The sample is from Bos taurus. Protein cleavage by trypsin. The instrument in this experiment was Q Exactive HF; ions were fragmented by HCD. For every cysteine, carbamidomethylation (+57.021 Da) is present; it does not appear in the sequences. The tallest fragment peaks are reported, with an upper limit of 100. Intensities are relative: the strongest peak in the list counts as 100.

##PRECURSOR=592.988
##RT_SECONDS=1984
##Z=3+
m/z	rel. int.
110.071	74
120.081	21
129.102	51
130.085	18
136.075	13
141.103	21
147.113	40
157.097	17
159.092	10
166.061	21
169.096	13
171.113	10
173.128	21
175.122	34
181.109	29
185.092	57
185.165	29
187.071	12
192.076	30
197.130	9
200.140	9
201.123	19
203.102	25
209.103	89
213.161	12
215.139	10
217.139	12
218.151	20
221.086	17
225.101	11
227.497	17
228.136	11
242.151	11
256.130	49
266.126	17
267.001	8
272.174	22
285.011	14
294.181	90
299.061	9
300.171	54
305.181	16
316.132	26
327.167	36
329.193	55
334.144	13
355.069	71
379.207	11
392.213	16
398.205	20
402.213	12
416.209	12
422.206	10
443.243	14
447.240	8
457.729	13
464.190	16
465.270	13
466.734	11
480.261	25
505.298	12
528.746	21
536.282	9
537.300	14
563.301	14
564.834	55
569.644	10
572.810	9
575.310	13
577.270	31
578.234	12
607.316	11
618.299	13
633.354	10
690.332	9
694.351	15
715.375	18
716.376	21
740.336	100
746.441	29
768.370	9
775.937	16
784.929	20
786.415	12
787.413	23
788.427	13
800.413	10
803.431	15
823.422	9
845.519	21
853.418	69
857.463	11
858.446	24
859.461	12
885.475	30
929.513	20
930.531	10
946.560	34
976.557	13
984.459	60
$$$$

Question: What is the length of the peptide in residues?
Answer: 17 residues long.

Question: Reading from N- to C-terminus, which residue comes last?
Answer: Lysine [K].

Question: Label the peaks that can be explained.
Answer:
- 147.113: y1
- 218.151: y2
- 305.181: y3
- 392.213: y4
- 505.298: y5
- 633.354: y6
- 746.441: y7
- 845.519: y8
- 946.560: y9
- 784.929: y15 2+
- 209.103: b2
- 266.126: b3
- 379.207: b4
- 607.316: b6
- 694.351: b7
- 416.209: b8 2+
- 466.734: b9 2+
- 572.810: b11 2+
- 129.102: y1-H2O
- 130.085: y1-NH3
- 200.140: y2-H2O
- 201.123: y2-NH3
- 465.270: y9-NH3 2+
- 775.937: y15-H2O 2+
- 457.729: b9-H2O 2+
- 181.109: a2
- 110.071: H immonium

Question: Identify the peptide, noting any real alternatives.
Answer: {"AHGLLDSHTVLQISSAK": "99%"}